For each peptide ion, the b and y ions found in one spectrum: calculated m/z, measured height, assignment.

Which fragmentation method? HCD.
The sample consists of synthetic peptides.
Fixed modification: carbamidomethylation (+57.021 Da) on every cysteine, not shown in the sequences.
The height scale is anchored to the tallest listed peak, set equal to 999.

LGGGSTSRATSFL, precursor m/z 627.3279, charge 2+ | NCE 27
[
m/z 132.10 RelativeIntensity 300 assignment y1;
m/z 171.11 RelativeIntensity 450 assignment b2;
m/z 228.13 RelativeIntensity 190 assignment b3;
m/z 279.17 RelativeIntensity 839 assignment y2;
m/z 285.16 RelativeIntensity 150 assignment b4;
m/z 366.20 RelativeIntensity 160 assignment y3;
m/z 372.19 RelativeIntensity 60 assignment b5;
m/z 394.21 RelativeIntensity 30 assignment b9++;
m/z 444.73 RelativeIntensity 70 assignment b10++;
m/z 467.25 RelativeIntensity 50 assignment y4;
m/z 473.24 RelativeIntensity 50 assignment b6;
m/z 488.25 RelativeIntensity 240 assignment b11++;
m/z 513.76 RelativeIntensity 20 assignment y10++;
m/z 538.29 RelativeIntensity 40 assignment y5;
m/z 542.28 RelativeIntensity 100 assignment y11++;
m/z 561.78 RelativeIntensity 310 assignment b12++;
m/z 694.39 RelativeIntensity 100 assignment y6;
m/z 716.37 RelativeIntensity 130 assignment b8;
m/z 781.42 RelativeIntensity 360 assignment y7;
m/z 787.41 RelativeIntensity 190 assignment b9;
m/z 882.47 RelativeIntensity 440 assignment y8;
m/z 888.45 RelativeIntensity 450 assignment b10;
m/z 969.50 RelativeIntensity 300 assignment y9;
m/z 975.49 RelativeIntensity 839 assignment b11;
m/z 1026.52 RelativeIntensity 240 assignment y10;
m/z 1083.54 RelativeIntensity 589 assignment y11;
m/z 1122.55 RelativeIntensity 390 assignment b12;
m/z 1140.56 RelativeIntensity 999 assignment y12
]

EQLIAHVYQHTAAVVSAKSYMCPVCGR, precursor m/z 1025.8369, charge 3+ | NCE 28
[
m/z 175.12 RelativeIntensity 361 assignment y1;
m/z 258.11 RelativeIntensity 500 assignment b2;
m/z 371.19 RelativeIntensity 500 assignment b3;
m/z 588.29 RelativeIntensity 305 assignment y5;
m/z 629.28 RelativeIntensity 222 assignment y10++;
m/z 660.84 RelativeIntensity 305 assignment b11++;
m/z 696.36 RelativeIntensity 222 assignment b12++;
m/z 731.88 RelativeIntensity 971 assignment b13++;
m/z 748.32 RelativeIntensity 389 assignment y6;
m/z 781.41 RelativeIntensity 638 assignment b14++;
m/z 791.44 RelativeIntensity 472 assignment b7;
m/z 830.94 RelativeIntensity 389 assignment b15++;
m/z 874.46 RelativeIntensity 194 assignment b16++;
m/z 879.36 RelativeIntensity 500 assignment y7;
m/z 1082.56 RelativeIntensity 222 assignment b9;
m/z 1129.46 RelativeIntensity 999 assignment y9;
m/z 1143.03 RelativeIntensity 444 assignment y20++;
m/z 1257.55 RelativeIntensity 389 assignment y10;
m/z 1261.10 RelativeIntensity 333 assignment y22++;
m/z 1296.62 RelativeIntensity 278 assignment y23++;
m/z 1328.59 RelativeIntensity 250 assignment y11;
m/z 1415.62 RelativeIntensity 583 assignment y12;
m/z 1514.69 RelativeIntensity 278 assignment y13
]

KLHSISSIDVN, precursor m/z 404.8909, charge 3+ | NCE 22
[
m/z 133.06 RelativeIntensity 500 assignment y1;
m/z 232.13 RelativeIntensity 30 assignment y2;
m/z 377.22 RelativeIntensity 40 assignment b7++;
m/z 379.25 RelativeIntensity 30 assignment b3;
m/z 433.76 RelativeIntensity 70 assignment b8++;
m/z 491.27 RelativeIntensity 999 assignment b9++;
m/z 540.81 RelativeIntensity 190 assignment b10++;
m/z 579.36 RelativeIntensity 30 assignment b5;
m/z 666.39 RelativeIntensity 20 assignment b6;
m/z 753.43 RelativeIntensity 30 assignment b7;
m/z 866.51 RelativeIntensity 10 assignment b8;
m/z 981.54 RelativeIntensity 290 assignment b9
]

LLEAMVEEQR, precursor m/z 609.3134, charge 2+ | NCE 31
[
m/z 175.12 RelativeIntensity 70 assignment y1;
m/z 227.18 RelativeIntensity 480 assignment b2;
m/z 303.18 RelativeIntensity 140 assignment y2;
m/z 330.67 RelativeIntensity 10 assignment y5++;
m/z 356.22 RelativeIntensity 140 assignment b3;
m/z 396.19 RelativeIntensity 20 assignment y6++;
m/z 427.26 RelativeIntensity 80 assignment b4;
m/z 432.22 RelativeIntensity 130 assignment y3;
m/z 558.30 RelativeIntensity 20 assignment b5;
m/z 561.26 RelativeIntensity 370 assignment y4;
m/z 660.33 RelativeIntensity 430 assignment y5;
m/z 791.37 RelativeIntensity 460 assignment y6;
m/z 862.41 RelativeIntensity 639 assignment y7;
m/z 991.45 RelativeIntensity 999 assignment y8;
m/z 1104.54 RelativeIntensity 90 assignment y9
]

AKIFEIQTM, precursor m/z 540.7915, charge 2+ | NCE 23
[
m/z 150.06 RelativeIntensity 609 assignment y1;
m/z 200.14 RelativeIntensity 260 assignment b2;
m/z 251.11 RelativeIntensity 999 assignment y2;
m/z 313.22 RelativeIntensity 100 assignment b3;
m/z 379.16 RelativeIntensity 360 assignment y3;
m/z 415.74 RelativeIntensity 80 assignment b7++;
m/z 460.29 RelativeIntensity 220 assignment b4;
m/z 466.27 RelativeIntensity 250 assignment b8++;
m/z 492.25 RelativeIntensity 130 assignment y4;
m/z 589.33 RelativeIntensity 340 assignment b5;
m/z 621.29 RelativeIntensity 80 assignment y5;
m/z 702.42 RelativeIntensity 609 assignment b6;
m/z 768.36 RelativeIntensity 70 assignment y6;
m/z 830.48 RelativeIntensity 809 assignment b7;
m/z 881.44 RelativeIntensity 80 assignment y7;
m/z 931.52 RelativeIntensity 470 assignment b8
]

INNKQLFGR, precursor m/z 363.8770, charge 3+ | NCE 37
[
m/z 175.12 RelativeIntensity 999 assignment y1;
m/z 228.13 RelativeIntensity 30 assignment b2;
m/z 232.14 RelativeIntensity 290 assignment y2;
m/z 374.73 RelativeIntensity 40 assignment y6++;
m/z 379.21 RelativeIntensity 470 assignment y3;
m/z 492.29 RelativeIntensity 679 assignment y4;
m/z 598.33 RelativeIntensity 40 assignment b5;
m/z 620.35 RelativeIntensity 460 assignment y5;
m/z 748.45 RelativeIntensity 180 assignment y6
]

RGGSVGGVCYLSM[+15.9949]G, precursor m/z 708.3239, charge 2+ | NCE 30
[
m/z 223.07 RelativeIntensity 739 assignment y2;
m/z 310.11 RelativeIntensity 999 assignment y3;
m/z 335.69 RelativeIntensity 110 assignment b8++;
m/z 358.18 RelativeIntensity 40 assignment b4;
m/z 415.70 RelativeIntensity 230 assignment b9++;
m/z 423.19 RelativeIntensity 170 assignment y4;
m/z 457.25 RelativeIntensity 120 assignment b5;
m/z 497.23 RelativeIntensity 130 assignment b10++;
m/z 514.27 RelativeIntensity 80 assignment b6;
m/z 553.77 RelativeIntensity 80 assignment b11++;
m/z 571.29 RelativeIntensity 90 assignment b7;
m/z 586.25 RelativeIntensity 70 assignment y5;
m/z 597.29 RelativeIntensity 90 assignment b12++;
m/z 670.36 RelativeIntensity 549 assignment b8;
m/z 670.81 RelativeIntensity 40 assignment b13++;
m/z 746.28 RelativeIntensity 70 assignment y6;
m/z 830.39 RelativeIntensity 609 assignment b9;
m/z 959.40 RelativeIntensity 20 assignment y9;
m/z 993.46 RelativeIntensity 659 assignment b10;
m/z 1106.54 RelativeIntensity 929 assignment b11;
m/z 1193.57 RelativeIntensity 430 assignment b12
]

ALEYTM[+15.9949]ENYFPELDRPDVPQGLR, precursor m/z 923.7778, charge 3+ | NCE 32
[
m/z 175.12 RelativeIntensity 110 assignment y1;
m/z 185.13 RelativeIntensity 589 assignment b2;
m/z 314.17 RelativeIntensity 330 assignment b3;
m/z 345.22 RelativeIntensity 20 assignment y3;
m/z 477.23 RelativeIntensity 40 assignment b4;
m/z 519.30 RelativeIntensity 280 assignment y9++;
m/z 570.34 RelativeIntensity 130 assignment y5;
m/z 576.81 RelativeIntensity 40 assignment y10++;
m/z 578.28 RelativeIntensity 30 assignment b5;
m/z 633.35 RelativeIntensity 130 assignment y11++;
m/z 669.40 RelativeIntensity 569 assignment y6;
m/z 697.87 RelativeIntensity 30 assignment y12++;
m/z 746.40 RelativeIntensity 999 assignment y13++;
m/z 819.93 RelativeIntensity 599 assignment y14++;
m/z 881.48 RelativeIntensity 110 assignment y8;
m/z 901.47 RelativeIntensity 390 assignment y15++;
m/z 958.49 RelativeIntensity 579 assignment y16++;
m/z 1023.01 RelativeIntensity 500 assignment y17++;
m/z 1037.59 RelativeIntensity 90 assignment y9;
m/z 1096.53 RelativeIntensity 250 assignment y18++;
m/z 1147.05 RelativeIntensity 280 assignment y19++;
m/z 1228.58 RelativeIntensity 100 assignment y20++;
m/z 1293.10 RelativeIntensity 50 assignment y21++
]

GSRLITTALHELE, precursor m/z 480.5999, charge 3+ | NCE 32
[
m/z 145.06 RelativeIntensity 40 assignment b2;
m/z 148.06 RelativeIntensity 999 assignment y1;
m/z 207.63 RelativeIntensity 30 assignment b4++;
m/z 261.14 RelativeIntensity 150 assignment y2;
m/z 264.17 RelativeIntensity 60 assignment b5++;
m/z 301.16 RelativeIntensity 410 assignment b3;
m/z 314.69 RelativeIntensity 230 assignment b6++;
m/z 400.73 RelativeIntensity 60 assignment b8++;
m/z 406.71 RelativeIntensity 50 assignment y7++;
m/z 414.25 RelativeIntensity 699 assignment b4;
m/z 525.81 RelativeIntensity 589 assignment b10++;
m/z 527.25 RelativeIntensity 519 assignment y4;
m/z 527.33 RelativeIntensity 929 assignment b5;
m/z 590.33 RelativeIntensity 939 assignment b11++;
m/z 628.38 RelativeIntensity 390 assignment b6;
m/z 640.33 RelativeIntensity 350 assignment y5;
m/z 646.87 RelativeIntensity 130 assignment b12++;
m/z 711.37 RelativeIntensity 460 assignment y6;
m/z 729.43 RelativeIntensity 170 assignment b7;
m/z 800.46 RelativeIntensity 160 assignment b8;
m/z 812.41 RelativeIntensity 360 assignment y7;
m/z 913.55 RelativeIntensity 529 assignment b9
]